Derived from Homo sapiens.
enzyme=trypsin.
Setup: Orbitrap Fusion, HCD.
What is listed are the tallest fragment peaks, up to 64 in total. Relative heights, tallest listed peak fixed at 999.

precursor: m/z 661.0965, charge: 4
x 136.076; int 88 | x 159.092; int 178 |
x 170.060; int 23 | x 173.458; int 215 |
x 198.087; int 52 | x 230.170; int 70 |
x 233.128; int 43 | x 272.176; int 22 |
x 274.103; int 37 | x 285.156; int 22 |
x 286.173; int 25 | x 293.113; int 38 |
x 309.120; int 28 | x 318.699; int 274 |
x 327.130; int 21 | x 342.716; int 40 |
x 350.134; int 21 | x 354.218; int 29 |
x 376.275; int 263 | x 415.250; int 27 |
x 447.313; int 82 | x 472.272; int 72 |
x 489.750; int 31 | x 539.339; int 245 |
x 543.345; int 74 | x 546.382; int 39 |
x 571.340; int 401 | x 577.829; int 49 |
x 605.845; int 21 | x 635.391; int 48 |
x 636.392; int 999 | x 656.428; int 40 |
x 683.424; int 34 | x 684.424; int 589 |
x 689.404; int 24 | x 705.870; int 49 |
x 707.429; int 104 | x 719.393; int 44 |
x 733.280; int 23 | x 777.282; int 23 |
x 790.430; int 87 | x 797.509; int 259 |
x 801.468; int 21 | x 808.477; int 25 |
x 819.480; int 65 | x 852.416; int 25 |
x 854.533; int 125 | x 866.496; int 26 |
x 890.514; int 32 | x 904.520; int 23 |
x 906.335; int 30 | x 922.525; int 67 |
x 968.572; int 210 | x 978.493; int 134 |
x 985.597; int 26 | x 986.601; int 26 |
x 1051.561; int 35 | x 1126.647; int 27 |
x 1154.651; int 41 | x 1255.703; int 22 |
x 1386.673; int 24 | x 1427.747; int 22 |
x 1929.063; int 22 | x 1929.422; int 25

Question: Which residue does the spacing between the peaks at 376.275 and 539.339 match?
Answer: The gap amounts to 163.064; the matching residue is tyrosine (Y) at residue mass 163.063.

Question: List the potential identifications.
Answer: (tmt)-GQGVLIGNWTGDYEGGTAPYK(tmt), probability 99%

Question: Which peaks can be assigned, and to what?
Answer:
Y immonium 136.076
W immonium 159.092
whole tag 230.170
int. TGD 274.103
int. QGV 285.156
int. YE 293.113
y3++ 318.699
int. YEG 350.134
y4++ 354.218
y1+ 376.275
b2+ 415.250
b3+ 472.272
y2+ 539.339
a4+ 543.345
b4+ 571.340
y3+ 636.392
a5+ 656.428
b5+ 684.424
y4+ 707.429
b6+ 797.509
y5+ 808.477
b7+ 854.533
y7+ 922.525
b8+ 968.572
y8+ 1051.561
b9+ 1154.651
b10+ 1255.703
y11+ 1386.673
b12+ 1427.747

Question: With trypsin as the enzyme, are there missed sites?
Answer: The peptide contains none.

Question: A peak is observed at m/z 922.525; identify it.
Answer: m/z 922.525 is due to y7+, that is, the last 7 residues (GGTAPYK), charge 1+.